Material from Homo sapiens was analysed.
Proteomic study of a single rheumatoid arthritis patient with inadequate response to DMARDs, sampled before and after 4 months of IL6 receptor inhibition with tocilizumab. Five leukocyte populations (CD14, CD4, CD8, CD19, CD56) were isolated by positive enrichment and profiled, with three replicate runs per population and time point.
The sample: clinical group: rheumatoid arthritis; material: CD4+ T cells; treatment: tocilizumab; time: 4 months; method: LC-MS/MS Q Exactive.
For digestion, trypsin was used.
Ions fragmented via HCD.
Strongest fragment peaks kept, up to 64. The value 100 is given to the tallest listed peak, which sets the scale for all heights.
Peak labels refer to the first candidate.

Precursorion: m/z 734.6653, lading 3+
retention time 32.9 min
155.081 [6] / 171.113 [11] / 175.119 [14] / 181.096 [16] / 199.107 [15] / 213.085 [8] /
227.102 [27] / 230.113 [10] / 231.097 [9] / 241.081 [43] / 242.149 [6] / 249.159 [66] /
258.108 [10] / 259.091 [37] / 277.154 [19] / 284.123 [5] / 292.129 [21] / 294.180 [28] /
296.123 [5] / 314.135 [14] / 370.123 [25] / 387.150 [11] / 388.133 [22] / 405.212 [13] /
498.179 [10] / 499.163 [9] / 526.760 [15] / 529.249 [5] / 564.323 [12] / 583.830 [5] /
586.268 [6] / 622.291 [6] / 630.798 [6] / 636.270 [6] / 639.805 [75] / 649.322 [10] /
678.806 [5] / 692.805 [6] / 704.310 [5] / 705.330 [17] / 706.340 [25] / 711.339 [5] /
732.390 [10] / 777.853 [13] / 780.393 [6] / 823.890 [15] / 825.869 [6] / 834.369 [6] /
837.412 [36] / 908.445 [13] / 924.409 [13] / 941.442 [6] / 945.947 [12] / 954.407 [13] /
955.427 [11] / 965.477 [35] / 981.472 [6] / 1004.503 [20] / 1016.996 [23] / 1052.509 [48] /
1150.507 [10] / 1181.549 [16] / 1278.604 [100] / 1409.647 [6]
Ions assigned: 564.323 y_4; 780.393 y_6; 837.412 y_7; 965.477 y_9; 1052.509 y_10; 526.760 y_10++; 1181.549 y_11; 1278.604 y_12; 639.805 y_12++; 1409.647 y_13; 705.330 y_13++; 834.369 y_15++; 277.154 b_2; 405.212 b_3; 630.798 y_12-H2O++; 954.407 y_17-NH3++; 249.159 a_2; 199.107 int(PE-CO); 227.102 int(PE); 230.113 int(QE-CO); 231.097 int(EE-CO); 241.081 int(EE-H2O); 258.108 int(QE); 259.091 int(EE); 292.129 int(YQ); 296.123 int(PES-H2O); 314.135 int(PES); 370.123 int(EEE-H2O); 387.150 int(QEE); 388.133 int(EEE)
Top candidate: IYQEEEMPESGAGSEFNRK as its M+1 isotope
Confidence: fairly high, 90%
Modifications: none | Molecular formula: C93H141N25O35S | Calculated mass: 2199.9743 Da | Explained intensity: 68% | Protein: General transcription factor IIF subunit 1 (GTF2F1, P35269) | Protein positions: 56-74 | Taxon: Homo sapiens | Order taken from the database: I1-Y2, G11-A12, S14-E15, F16-K19